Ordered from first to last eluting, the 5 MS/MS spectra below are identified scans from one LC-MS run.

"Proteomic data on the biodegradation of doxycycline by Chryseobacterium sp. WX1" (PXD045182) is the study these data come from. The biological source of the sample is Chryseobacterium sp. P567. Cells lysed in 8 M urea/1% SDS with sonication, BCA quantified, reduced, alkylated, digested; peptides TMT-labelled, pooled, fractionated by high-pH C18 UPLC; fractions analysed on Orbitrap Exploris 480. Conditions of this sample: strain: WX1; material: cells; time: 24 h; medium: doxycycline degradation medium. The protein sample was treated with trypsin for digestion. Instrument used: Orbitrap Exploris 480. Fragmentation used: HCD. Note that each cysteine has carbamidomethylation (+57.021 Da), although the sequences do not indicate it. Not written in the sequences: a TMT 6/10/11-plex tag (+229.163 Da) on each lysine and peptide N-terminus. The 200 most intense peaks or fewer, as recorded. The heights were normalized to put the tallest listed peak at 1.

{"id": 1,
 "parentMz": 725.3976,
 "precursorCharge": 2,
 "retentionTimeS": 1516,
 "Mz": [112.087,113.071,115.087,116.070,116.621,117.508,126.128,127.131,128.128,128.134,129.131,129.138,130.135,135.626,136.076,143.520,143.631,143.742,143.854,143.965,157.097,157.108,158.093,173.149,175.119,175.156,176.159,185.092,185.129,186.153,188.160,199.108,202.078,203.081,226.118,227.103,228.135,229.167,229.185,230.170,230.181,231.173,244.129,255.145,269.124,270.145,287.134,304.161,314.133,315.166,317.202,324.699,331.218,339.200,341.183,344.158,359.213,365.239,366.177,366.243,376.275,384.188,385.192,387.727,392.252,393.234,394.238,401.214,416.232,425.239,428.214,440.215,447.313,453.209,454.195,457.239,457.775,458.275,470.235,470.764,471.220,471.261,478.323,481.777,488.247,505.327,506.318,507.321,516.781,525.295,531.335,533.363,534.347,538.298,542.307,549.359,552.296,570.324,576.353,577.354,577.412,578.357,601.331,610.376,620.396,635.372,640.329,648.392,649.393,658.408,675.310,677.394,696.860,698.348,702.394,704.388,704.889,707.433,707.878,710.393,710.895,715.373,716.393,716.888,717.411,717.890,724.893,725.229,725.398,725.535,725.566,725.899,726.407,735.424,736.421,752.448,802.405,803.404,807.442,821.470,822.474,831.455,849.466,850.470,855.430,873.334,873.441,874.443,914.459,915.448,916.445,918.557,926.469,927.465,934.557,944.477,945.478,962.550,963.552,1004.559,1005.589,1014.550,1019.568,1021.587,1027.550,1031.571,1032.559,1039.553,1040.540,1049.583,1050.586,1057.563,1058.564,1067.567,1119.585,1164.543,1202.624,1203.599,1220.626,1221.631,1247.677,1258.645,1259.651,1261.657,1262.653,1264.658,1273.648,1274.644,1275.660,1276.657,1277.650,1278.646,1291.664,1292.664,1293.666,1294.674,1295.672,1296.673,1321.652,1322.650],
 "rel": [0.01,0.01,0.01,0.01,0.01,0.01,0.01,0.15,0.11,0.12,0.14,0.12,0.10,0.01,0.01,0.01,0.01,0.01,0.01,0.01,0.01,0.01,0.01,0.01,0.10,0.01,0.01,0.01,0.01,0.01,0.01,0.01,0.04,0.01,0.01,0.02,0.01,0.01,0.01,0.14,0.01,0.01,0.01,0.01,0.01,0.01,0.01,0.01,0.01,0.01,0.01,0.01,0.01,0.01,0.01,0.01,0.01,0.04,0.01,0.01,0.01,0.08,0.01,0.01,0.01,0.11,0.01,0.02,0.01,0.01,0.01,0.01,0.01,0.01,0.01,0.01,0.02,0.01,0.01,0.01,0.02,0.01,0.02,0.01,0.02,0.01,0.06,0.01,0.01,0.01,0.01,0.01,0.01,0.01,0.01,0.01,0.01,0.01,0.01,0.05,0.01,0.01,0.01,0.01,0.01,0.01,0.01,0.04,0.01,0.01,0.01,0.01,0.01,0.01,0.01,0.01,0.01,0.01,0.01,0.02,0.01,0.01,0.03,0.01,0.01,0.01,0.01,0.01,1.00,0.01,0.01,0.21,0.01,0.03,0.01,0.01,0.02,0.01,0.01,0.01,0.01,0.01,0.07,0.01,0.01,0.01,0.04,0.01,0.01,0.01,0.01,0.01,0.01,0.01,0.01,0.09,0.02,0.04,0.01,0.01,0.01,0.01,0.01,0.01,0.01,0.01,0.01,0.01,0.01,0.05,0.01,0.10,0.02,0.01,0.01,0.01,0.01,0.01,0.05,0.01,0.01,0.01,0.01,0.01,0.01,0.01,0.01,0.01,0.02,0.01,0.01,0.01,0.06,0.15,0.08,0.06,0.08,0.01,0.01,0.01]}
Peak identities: y1 +R = 175.119 | y2 +E = 304.161 | y3 +P = 401.214 | y4 +S = 488.247 | y5 +L = 601.331 | y6 +N = 715.373 | y7 +S = 802.405 | y8 +A = 873.441 | y9 +A = 944.477 | y10 +I = 1057.563 | b1 +Y = 393.234 | b2 +I = 506.318 | b3 +A = 577.354 | b4 +A = 648.392 | b5 +S = 735.424 | b6 +N = 849.466 | b7 +L = 962.550 | b8 +S = 1049.583 | y1-H2O = 157.108 | y1-NH3 = 158.093 | y2-NH3 = 287.134 | y3-NH3 = 384.188 | y4-H2O = 470.235 | y4-NH3 = 471.220 | y6-NH3 = 698.348 | y8-H2O = 855.430 | y9-H2O = 926.469 | y10-H2O = 1039.553 | y10-NH3 = 1040.540 | b5-H2O = 717.411 | b6-H2O = 831.455 | b8-H2O = 1031.571 | b8-NH3 = 1032.559 | b10-NH3 = 1258.645 | a1 = 365.239 | a2 = 478.323 | a3 = 549.359 | a4 = 620.396 | a5 = 707.433 | a6 = 821.470 | a7 = 934.557 | a8 = 1021.587 | prec-H2O++ = 716.393 | prec++ = 725.398 | internal SP-CO = 157.097 | internal SP = 185.092 | internal IA = 185.129 | internal PE-CO = 199.108 | internal PE = 227.103 | internal NL = 228.135 | internal SPE = 314.133 | internal SNL = 315.166 | internal AASN = 344.158 | imm(R-NH3) = 112.087 | imm(Y) = 136.076 | whole tag = 230.170 | reporter ion = 126.128 | reporter ion = 127.131 | reporter ion = 128.128 | reporter ion = 128.134 | reporter ion = 129.131 | reporter ion = 129.138 | reporter ion = 130.135 | whole tag M+1 = 231.173 | a1 M+1 = 366.243 | y3-NH3 M+1 = 385.192 | b1 M+1 = 394.238 | b2 M+1 = 507.321 | b3 M+1 = 578.357 | b4 M+1 = 649.393 | prec-H2O++ M+1 = 716.888 | prec++ M+1 = 725.899 | prec++ M+2 = 726.407 | b5 M+1 = 736.421 | y7 M+1 = 803.404 | a6 M+1 = 822.474 | b6 M+1 = 850.470 | y8 M+1 = 874.443 | y9-H2O M+1 = 927.465 | y9 M+1 = 945.478 | b7 M+1 = 963.552 | b8 M+1 = 1050.586 | y10 M+1 = 1058.564 | b10-NH3 M+1 = 1259.651
Possible identities:
#1 YIAASNLSPER | near certain, 99%
Intensity explained: 78%

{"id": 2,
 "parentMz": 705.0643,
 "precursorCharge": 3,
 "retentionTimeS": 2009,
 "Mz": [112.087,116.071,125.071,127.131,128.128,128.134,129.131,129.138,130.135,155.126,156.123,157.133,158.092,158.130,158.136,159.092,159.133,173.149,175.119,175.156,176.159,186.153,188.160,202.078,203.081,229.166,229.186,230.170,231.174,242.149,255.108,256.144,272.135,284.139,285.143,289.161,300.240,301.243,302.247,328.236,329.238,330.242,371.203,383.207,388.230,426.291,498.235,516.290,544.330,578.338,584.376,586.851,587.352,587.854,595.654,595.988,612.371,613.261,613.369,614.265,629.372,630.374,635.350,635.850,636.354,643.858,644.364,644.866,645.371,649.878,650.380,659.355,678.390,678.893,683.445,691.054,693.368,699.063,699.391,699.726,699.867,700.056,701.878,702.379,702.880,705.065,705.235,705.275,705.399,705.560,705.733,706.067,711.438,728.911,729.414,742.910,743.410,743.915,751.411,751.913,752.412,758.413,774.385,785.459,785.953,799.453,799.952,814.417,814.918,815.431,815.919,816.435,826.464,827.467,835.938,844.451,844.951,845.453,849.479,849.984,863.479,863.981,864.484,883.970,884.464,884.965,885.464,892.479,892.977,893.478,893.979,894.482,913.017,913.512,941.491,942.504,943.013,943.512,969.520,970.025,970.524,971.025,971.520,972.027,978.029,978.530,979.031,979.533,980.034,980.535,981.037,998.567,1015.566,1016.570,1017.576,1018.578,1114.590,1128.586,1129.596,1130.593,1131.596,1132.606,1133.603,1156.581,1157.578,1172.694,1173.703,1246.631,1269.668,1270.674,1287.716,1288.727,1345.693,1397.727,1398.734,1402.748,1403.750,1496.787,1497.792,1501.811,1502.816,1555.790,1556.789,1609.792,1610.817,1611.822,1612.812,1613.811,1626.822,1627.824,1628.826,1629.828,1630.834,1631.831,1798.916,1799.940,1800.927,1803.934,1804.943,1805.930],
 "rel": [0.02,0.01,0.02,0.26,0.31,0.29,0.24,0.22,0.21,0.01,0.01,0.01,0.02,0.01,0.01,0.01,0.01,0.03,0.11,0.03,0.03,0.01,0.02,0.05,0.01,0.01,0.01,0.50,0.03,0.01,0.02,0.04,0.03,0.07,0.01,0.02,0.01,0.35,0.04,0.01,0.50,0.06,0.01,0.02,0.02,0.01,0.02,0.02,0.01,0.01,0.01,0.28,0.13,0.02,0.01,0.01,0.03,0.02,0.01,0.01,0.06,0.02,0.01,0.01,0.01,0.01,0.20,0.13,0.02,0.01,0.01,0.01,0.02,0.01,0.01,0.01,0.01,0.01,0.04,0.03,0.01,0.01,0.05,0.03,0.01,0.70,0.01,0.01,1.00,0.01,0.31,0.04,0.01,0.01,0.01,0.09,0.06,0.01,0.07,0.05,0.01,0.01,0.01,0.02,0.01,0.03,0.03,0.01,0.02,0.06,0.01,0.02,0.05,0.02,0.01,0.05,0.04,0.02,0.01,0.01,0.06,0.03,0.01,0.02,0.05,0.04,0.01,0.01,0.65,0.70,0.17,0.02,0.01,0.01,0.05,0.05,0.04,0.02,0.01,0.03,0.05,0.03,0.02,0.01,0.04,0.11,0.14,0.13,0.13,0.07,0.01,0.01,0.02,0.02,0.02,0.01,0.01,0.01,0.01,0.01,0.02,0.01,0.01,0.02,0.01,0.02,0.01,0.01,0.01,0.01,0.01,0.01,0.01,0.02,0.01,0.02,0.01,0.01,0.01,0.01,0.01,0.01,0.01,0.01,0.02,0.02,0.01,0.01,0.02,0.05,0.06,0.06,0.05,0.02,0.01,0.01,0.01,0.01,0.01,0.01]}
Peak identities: y1 +R = 175.119 | y2 +N = 289.161 | y3 +V = 388.230 | y4 +Q = 516.290 | y5 +I = 629.372 | y6 +E = 758.413 | y7 +G = 815.431 | y8 +K = 1172.694 | y8++ = 586.851 | y9 +D = 1287.716 | y9++ = 644.364 | y10 +D = 1402.748 | y10++ = 701.878 | y11 +V = 1501.811 | y11++ = 751.411 | y12++ +W = 844.451 | y13++ +P = 892.977 | y13+++ = 595.654 | b1 +V = 329.238 | b2 +P = 426.291 | b3 +W = 612.371 | b4 +V = 711.438 | b5 +D = 826.464 | b6 +D = 941.491 | b7++ +K = 649.878 | b8++ +G = 678.390 | b9++ +E = 742.910 | b10++ +I = 799.453 | b11++ +Q = 863.479 | b12++ +V = 913.017 | y1-NH3 = 158.092 | y2-NH3 = 272.135 | y3-NH3 = 371.203 | y8-NH3++ = 578.338 | y9-NH3++ = 635.850 | y10-NH3++ = 693.368 | y12-NH3++ = 835.938 | y13-H2O++ = 883.970 | y13-NH3++ = 884.464 | a1 = 301.243 | a3 = 584.376 | a4 = 683.445 | prec-H2O+++ = 699.063 | prec-NH3+++ = 699.391 | prec+++ = 705.065 | internal IQ = 242.149 | internal PW-CO = 256.144 | internal PW = 284.139 | internal PWV = 383.207 | internal PWVD = 498.235 | internal KGE = 544.330 | internal PWVDD = 613.261 | internal DKGE = 659.355 | internal PWVDDK = 970.524 | imm(R-NH3) = 112.087 | imm(W) = 159.092 | whole tag = 230.170 | reporter ion = 127.131 | reporter ion = 128.128 | reporter ion = 128.134 | reporter ion = 129.131 | reporter ion = 129.138 | reporter ion = 130.135 | whole tag M+1 = 231.174 | internal PW M+1 = 285.143 | a1 M+1 = 302.247 | b1 M+1 = 330.242 | y8++ M+1 = 587.352 | y8++ M+2 = 587.854 | y13+++ M+1 = 595.988 | b3 M+1 = 613.369 | internal PWVDD M+1 = 614.265 | y5 M+1 = 630.374 | y9-NH3++ M+1 = 636.354 | y9++ M+1 = 644.866 | y9++ M+2 = 645.371 | b7++ M+1 = 650.380 | b8++ M+1 = 678.893 | prec-NH3+++ M+1 = 699.726 | prec-NH3+++ M+2 = 700.056 | y10++ M+1 = 702.379 | y10++ M+2 = 702.880 | prec+++ M+1 = 705.399 | prec+++ M+2 = 705.733 | prec+++ M+3 = 706.067 | b9++ M+1 = 743.410 | b9++ M+2 = 743.915 | y11++ M+1 = 751.913 | y11++ M+2 = 752.412 | b10++ M+1 = 799.952 | y7 M+1 = 816.435 | b5 M+1 = 827.467 | y12++ M+1 = 844.951 | y12++ M+2 = 845.453 | b11++ M+1 = 863.981 | b11++ M+2 = 864.484 | y13-NH3++ M+1 = 884.965 | y13-NH3++ M+2 = 885.464 | y13++ M+1 = 893.478 | y13++ M+2 = 893.979 | y13++ M+3 = 894.482 | b12++ M+1 = 913.512 | internal PWVDDK M+1 = 971.520 | y8 M+1 = 1173.703 | y9 M+1 = 1288.727 | y10 M+1 = 1403.750 | y11 M+1 = 1502.816
Possible identities:
#1 VPWVDDKGEIQVNR | near certain, 99%
Intensity explained: 83%

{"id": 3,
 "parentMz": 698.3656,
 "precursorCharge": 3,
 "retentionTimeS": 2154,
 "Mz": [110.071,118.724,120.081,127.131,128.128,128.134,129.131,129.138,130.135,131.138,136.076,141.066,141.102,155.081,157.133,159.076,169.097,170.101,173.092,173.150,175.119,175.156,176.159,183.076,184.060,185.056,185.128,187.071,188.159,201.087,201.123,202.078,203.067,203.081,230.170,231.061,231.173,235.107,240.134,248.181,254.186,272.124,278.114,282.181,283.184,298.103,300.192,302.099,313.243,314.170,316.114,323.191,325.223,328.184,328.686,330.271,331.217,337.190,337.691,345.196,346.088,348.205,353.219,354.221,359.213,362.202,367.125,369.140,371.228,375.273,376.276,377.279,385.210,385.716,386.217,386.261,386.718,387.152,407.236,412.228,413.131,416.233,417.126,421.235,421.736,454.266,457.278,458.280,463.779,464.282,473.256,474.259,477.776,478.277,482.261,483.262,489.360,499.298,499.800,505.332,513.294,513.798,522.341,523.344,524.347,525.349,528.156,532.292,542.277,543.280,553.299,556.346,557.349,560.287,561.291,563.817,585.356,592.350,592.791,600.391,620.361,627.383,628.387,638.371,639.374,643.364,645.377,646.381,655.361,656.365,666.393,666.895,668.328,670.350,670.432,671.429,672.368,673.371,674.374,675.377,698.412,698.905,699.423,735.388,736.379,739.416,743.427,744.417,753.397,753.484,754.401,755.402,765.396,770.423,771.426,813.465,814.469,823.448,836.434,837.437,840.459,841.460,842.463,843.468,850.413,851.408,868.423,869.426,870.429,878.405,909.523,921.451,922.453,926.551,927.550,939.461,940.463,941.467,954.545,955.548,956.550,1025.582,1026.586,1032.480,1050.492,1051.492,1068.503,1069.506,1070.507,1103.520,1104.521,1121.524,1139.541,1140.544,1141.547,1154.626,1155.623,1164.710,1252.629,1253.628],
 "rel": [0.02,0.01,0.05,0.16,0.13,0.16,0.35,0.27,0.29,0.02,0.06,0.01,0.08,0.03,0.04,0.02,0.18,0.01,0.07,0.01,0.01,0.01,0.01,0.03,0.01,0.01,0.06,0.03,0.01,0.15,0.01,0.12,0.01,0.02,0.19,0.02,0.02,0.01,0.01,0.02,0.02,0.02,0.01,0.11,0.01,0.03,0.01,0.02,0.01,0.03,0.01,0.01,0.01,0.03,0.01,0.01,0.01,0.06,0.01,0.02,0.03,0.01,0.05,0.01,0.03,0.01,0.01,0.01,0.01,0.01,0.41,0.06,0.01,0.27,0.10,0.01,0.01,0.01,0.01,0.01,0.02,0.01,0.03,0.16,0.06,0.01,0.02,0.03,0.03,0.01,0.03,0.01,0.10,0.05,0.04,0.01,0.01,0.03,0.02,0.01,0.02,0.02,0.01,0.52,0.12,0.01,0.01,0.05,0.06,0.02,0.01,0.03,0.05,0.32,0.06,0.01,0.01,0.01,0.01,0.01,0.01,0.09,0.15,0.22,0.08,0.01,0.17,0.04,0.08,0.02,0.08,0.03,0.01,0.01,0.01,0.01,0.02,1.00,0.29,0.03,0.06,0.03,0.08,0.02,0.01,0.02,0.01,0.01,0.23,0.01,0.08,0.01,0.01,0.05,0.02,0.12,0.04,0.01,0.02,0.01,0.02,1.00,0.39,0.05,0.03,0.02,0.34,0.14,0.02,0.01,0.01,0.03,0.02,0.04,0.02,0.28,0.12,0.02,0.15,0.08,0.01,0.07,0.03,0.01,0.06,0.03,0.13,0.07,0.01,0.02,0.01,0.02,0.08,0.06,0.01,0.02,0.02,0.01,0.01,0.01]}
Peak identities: y1 +K = 376.276 | y2 +F = 523.344 | y3 +D = 638.371 | y4 +D = 753.397 | y5 +D = 868.423 | y6 +A = 939.461 | y7 +E = 1068.503 | y8 +A = 1139.541 | y9 +L = 1252.629 | b1 +E = 359.213 | b2 +G = 416.233 | b3 +G = 473.256 | b4 +S = 560.287 | b5 +L = 673.371 | b6 +P = 770.423 | b7 +A = 841.460 | b8 +L = 954.545 | b9 +A = 1025.582 | b10 +E = 1154.626 | y2-H2O = 505.332 | y3-H2O = 620.361 | y4-H2O = 735.388 | y5-H2O = 850.413 | y6-H2O = 921.451 | y7-H2O = 1050.492 | y8-H2O = 1121.524 | b4-H2O = 542.277 | b5-H2O = 655.361 | b7-H2O = 823.448 | a1 = 331.217 | a4 = 532.292 | a5 = 645.377 | a7 = 813.465 | a8 = 926.551 | internal PA-CO = 141.102 | internal AL-CO = 157.133 | internal AD-CO = 159.076 | internal PA = 169.097 | internal AE-CO = 173.092 | internal AE-H2O = 183.076 | internal AL = 185.128 | internal AD = 187.071 | internal AE = 201.087 | internal SL = 201.123 | internal DD-CO = 203.067 | internal DD = 231.061 | internal AEA = 272.124 | internal LPA = 282.181 | internal EAD-H2O = 298.103 | internal ADD = 302.099 | internal LAE = 314.170 | internal EAD = 316.114 | internal DDD = 346.088 | internal PALA = 353.219 | internal ALAE = 385.210 | internal AEAD = 387.152 | internal ADDD = 417.126 | internal PALAE = 482.261 | internal PALAEA = 553.299 | imm(F) = 120.081 | whole tag = 230.170 | reporter ion = 127.131 | reporter ion = 128.128 | reporter ion = 128.134 | reporter ion = 129.131 | reporter ion = 129.138 | reporter ion = 130.135 | reporter ion = 131.138 | internal PA M+1 = 170.101 | whole tag M+1 = 231.173 | internal LPA M+1 = 283.184 | internal PALA M+1 = 354.221 | y1 M+1 = 377.279 | b3 M+1 = 474.259 | internal PALAE M+1 = 483.262 | y2 M+1 = 524.347 | y2 M+2 = 525.349 | b4-H2O M+1 = 543.280 | b4 M+1 = 561.291 | y3 M+1 = 639.374 | a5 M+1 = 646.381 | b5-H2O M+1 = 656.365 | b5 M+1 = 674.374 | b5 M+2 = 675.377 | y4 M+1 = 754.401 | y4 M+2 = 755.402 | b6 M+1 = 771.426 | a7 M+1 = 814.469 | b7 M+1 = 842.463 | b7 M+2 = 843.468 | y5-H2O M+1 = 851.408 | y5 M+1 = 869.426 | y5 M+2 = 870.429 | y6-H2O M+1 = 922.453 | a8 M+1 = 927.550 | y6 M+1 = 940.463 | y6 M+2 = 941.467 | b8 M+1 = 955.548 | b8 M+2 = 956.550 | b9 M+1 = 1026.586 | y7-H2O M+1 = 1051.492 | y7 M+1 = 1069.506 | y7 M+2 = 1070.507 | y8 M+1 = 1140.544 | y8 M+2 = 1141.547 | b10 M+1 = 1155.623 | y9 M+1 = 1253.628
Possible identities:
#1 EGGSLPALAEADDDFK | near certain, 99%
Intensity explained: 80%

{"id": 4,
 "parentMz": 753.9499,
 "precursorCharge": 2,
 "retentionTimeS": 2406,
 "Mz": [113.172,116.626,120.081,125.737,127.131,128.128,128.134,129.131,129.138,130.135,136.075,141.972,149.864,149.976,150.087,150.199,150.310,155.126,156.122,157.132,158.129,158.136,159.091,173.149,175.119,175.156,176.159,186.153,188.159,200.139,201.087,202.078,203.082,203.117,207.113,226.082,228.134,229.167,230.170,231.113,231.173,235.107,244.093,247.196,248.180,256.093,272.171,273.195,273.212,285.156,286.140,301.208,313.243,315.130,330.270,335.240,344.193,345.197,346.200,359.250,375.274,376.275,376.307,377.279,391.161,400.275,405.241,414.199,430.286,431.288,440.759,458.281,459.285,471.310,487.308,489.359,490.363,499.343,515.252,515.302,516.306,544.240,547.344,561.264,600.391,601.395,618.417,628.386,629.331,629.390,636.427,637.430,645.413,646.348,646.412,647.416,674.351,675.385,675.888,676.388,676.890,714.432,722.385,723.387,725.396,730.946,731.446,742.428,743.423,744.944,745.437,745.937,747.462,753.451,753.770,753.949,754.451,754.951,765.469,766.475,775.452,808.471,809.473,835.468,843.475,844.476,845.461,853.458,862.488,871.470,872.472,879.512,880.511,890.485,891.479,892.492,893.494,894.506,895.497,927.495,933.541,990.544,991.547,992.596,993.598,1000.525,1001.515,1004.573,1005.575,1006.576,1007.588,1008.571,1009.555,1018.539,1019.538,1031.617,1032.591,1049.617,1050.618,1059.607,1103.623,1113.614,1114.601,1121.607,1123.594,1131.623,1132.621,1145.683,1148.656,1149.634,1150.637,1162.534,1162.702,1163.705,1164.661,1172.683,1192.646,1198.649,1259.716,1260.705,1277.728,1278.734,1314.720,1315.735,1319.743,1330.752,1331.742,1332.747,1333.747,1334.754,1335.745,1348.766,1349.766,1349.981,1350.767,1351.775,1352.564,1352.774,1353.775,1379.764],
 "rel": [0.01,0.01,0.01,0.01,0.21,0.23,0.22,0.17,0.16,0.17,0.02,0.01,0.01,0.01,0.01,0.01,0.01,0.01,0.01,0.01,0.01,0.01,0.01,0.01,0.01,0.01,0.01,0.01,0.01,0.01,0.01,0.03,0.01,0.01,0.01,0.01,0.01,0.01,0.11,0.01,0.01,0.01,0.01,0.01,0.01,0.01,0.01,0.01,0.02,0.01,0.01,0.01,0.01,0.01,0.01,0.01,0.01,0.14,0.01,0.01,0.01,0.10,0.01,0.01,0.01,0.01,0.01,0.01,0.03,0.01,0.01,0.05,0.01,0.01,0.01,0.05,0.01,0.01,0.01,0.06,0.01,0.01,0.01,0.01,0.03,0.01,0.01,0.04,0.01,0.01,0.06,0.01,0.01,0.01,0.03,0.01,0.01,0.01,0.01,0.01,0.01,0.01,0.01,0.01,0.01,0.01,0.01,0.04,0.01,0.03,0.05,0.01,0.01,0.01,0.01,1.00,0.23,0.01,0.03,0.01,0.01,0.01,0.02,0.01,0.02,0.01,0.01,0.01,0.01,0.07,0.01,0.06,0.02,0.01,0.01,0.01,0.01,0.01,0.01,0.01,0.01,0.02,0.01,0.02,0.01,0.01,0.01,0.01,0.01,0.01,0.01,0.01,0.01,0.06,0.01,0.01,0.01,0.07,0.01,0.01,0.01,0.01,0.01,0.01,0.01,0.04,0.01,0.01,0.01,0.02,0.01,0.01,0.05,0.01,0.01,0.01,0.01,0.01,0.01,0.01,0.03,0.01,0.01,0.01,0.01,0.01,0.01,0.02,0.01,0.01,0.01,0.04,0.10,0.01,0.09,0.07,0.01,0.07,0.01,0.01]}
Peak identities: y1 +K = 376.275 | y2 +L = 489.359 | y3 +F = 636.427 | y4 +E = 765.469 | y5 +N = 879.512 | y6 +L = 992.596 | y7 +G = 1049.617 | y8 +I = 1162.702 | b1 +D = 345.197 | b2 +I = 458.281 | b3 +G = 515.302 | b4 +L = 628.386 | b5 +N = 742.428 | b6 +E = 871.470 | b7 +F = 1018.539 | b8 +L = 1131.623 | y1-NH3 = 359.250 | y3-H2O = 618.417 | y4-H2O = 747.462 | y5-NH3 = 862.488 | y7-H2O = 1031.617 | y7-NH3 = 1032.591 | y8-NH3 = 1145.683 | b5-NH3 = 725.396 | b6-H2O = 853.458 | b7-H2O = 1000.525 | b7-NH3 = 1001.515 | b8-H2O = 1113.614 | b8-NH3 = 1114.601 | a2 = 430.286 | a3 = 487.308 | a4 = 600.391 | a5 = 714.432 | a6 = 843.475 | a7 = 990.544 | a8 = 1103.623 | prec-H2O++ = 744.944 | prec-NH3++ = 745.437 | prec++ = 753.949 | internal LN-CO = 200.139 | internal NE-H2O = 226.082 | internal LN = 228.134 | internal NE = 244.093 | internal GLN = 285.156 | internal NEF = 391.161 | internal GLNE = 414.199 | imm(F) = 120.081 | whole tag = 230.170 | reporter ion = 127.131 | reporter ion = 128.128 | reporter ion = 128.134 | reporter ion = 129.131 | reporter ion = 129.138 | reporter ion = 130.135 | whole tag M+1 = 231.173 | b1 M+1 = 346.200 | y1 M+1 = 377.279 | a2 M+1 = 431.288 | b2 M+1 = 459.285 | y2 M+1 = 490.363 | b3 M+1 = 516.306 | a4 M+1 = 601.395 | b4 M+1 = 629.390 | y3 M+1 = 637.430 | prec-NH3++ M+1 = 745.937 | prec++ M+1 = 754.451 | prec++ M+2 = 754.951 | y4 M+1 = 766.475 | a6 M+1 = 844.476 | b6 M+1 = 872.472 | y5 M+1 = 880.511 | a7 M+1 = 991.547 | y6 M+1 = 993.598 | b7 M+1 = 1019.538 | y7 M+1 = 1050.618 | b8 M+1 = 1132.621 | y8 M+1 = 1163.705
Possible identities:
#1 DIGLNEFLK | near certain, 99%
Intensity explained: 81%

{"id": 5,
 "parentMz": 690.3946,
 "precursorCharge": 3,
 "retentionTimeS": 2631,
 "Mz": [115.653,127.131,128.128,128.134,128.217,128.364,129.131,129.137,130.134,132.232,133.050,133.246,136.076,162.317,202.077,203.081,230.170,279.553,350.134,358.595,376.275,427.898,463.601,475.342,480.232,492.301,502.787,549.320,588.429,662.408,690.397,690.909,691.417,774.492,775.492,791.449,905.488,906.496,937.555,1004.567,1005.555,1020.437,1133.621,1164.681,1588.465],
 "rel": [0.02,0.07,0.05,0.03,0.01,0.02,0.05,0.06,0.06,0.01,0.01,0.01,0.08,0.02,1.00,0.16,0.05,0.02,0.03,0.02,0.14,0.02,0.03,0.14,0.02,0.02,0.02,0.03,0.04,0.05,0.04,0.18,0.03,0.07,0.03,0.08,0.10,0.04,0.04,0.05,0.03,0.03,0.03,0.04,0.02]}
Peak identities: y1 +K = 376.275 | y2 +V = 475.342 | y3 +L = 588.429 | y5 +GE = 774.492 | y6 +Y = 937.555 | y8 +VQ = 1164.681 | b2 +VY = 492.301 | b3 +G = 549.320 | b4 +L = 662.408 | b5 +E = 791.449 | b6 +N = 905.488 | b7 +V = 1004.567 | prec+++ = 690.397 | internal YGE = 350.134 | imm(Y) = 136.076 | whole tag = 230.170 | reporter ion = 127.131 | reporter ion = 128.128 | reporter ion = 128.134 | reporter ion = 129.131 | reporter ion = 129.137 | reporter ion = 130.134 | y5 M+1 = 775.492 | b6 M+1 = 906.496
Possible identities:
#1 VYGLENVQYGELVK | near certain, 99%
Intensity explained: 45%